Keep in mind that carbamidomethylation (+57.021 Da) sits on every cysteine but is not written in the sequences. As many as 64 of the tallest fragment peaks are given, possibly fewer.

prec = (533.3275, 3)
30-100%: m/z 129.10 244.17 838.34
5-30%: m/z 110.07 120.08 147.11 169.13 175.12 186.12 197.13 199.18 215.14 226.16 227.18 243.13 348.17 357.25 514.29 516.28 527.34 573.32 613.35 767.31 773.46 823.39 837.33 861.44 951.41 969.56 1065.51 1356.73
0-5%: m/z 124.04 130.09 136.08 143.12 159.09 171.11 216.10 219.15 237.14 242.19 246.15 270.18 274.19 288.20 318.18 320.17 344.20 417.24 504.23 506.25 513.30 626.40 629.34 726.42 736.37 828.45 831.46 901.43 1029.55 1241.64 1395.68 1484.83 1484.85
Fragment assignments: 147.11 y1, 244.17 y2, 242.19 b2, 129.10 y1-H2O, 130.09 y1-NH3, 226.16 y2-H2O, 120.08 imm. F
Suggested sequence: IKDSGKPVFVAVLPK
P(correct): 0.90
Modified residues: none
Chemical formula: C76H128N18O19
Monoisotopic mass: 1596.9603 Da
Cleavages seen: 3 of 14
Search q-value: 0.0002
From protein: DUF5129 domain-containing protein (SRIMR7_04930, A0ABY3YVE8)
Protein's organism: Streptomyces rimosus
Residues the ladder does not order: I1-K2, D3-L13

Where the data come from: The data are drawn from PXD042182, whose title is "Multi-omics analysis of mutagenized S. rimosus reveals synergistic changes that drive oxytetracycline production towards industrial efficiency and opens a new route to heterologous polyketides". The sample was obtained from Streptomyces rimosus subsp. rimosus. Glass-bead lysis in ammonium bicarbonate, trifluoroethanol, DTT/iodoacetamide, trypsin digestion, SepPak cleanup; nanoLC C18 67 min gradient on Q Exactive Plus, data-dependent top 10 HCD; MaxQuant label-free quantification. Sample details: material: cells. Proteins were cut into peptides with trypsin. Fragments with a clear isotope pattern were recalculated as singly charged ions.